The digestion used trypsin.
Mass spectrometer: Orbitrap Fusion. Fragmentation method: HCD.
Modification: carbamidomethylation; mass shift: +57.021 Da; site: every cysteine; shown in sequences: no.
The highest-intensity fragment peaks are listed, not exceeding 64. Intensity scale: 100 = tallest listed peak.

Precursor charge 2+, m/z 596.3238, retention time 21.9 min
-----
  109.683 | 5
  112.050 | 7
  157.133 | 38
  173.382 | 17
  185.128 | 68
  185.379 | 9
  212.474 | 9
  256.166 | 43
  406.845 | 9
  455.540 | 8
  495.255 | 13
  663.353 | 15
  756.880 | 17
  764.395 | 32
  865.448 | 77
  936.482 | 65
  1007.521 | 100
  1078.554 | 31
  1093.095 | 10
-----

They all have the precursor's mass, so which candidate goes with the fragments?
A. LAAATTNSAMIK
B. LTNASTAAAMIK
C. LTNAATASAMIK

Candidate A: LAAATTNSAMIK. Looking at matched b and y ions, we get 8 for A, 1 for B and 1 for C.

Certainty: almost certain
Marked peaks:
  1007.521 y10+
  865.448 y8+
  185.128 b2+
  936.482 y9+
  256.166 b3+
  157.133 a2+
  764.395 y7+
  1078.554 y11+
  663.353 y6+
  495.255 y10-H2O++